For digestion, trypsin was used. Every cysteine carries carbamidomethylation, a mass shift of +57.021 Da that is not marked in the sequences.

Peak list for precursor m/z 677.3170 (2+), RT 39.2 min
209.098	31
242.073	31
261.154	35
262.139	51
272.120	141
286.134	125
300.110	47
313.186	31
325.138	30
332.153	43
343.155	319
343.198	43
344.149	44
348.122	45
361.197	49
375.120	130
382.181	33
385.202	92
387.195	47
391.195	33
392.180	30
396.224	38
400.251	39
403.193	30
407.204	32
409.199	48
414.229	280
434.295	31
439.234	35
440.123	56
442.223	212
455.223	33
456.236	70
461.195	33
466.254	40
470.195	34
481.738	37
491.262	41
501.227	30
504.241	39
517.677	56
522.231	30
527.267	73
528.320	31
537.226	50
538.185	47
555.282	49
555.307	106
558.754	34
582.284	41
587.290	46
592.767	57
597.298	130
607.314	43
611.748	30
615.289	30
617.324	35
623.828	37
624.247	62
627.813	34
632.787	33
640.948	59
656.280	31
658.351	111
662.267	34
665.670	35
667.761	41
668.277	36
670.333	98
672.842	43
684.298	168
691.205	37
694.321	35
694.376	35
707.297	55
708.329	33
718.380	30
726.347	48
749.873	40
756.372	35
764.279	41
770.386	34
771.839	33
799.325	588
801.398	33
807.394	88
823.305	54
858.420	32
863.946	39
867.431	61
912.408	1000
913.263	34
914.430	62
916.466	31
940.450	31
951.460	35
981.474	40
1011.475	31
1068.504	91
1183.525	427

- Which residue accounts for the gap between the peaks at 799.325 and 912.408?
  A difference of 113.083 is observed; it matches leucine or isoleucine (L/I), residue mass 113.084.

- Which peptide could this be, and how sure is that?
  AVDGVLDYCVDK
ID confidence: 0.99
Lower-ranked matches: none close

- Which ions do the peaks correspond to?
  262.139 [y2+] | 272.120 [VDG internal] | 286.134 [b3+] | 343.155 [b4+] | 343.198 [y3-H2O+] | 392.180 [LDY internal] | 414.229 [a5+] | 442.223 [b5+] | 555.307 [b6+] | 632.787 [y11-H2O++] | 670.333 [b7+] | 684.298 [y5+] | 799.325 [y6+] | 912.408 [y7+] | 1011.475 [y8+] | 1068.504 [y9+] | 1183.525 [y10+]

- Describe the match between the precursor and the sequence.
  The calculated value is m/z 677.3214, and the resulting error is -6.5 ppm.

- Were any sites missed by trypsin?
  None present.

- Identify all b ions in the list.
  b3, b4, b5, b6 and b7.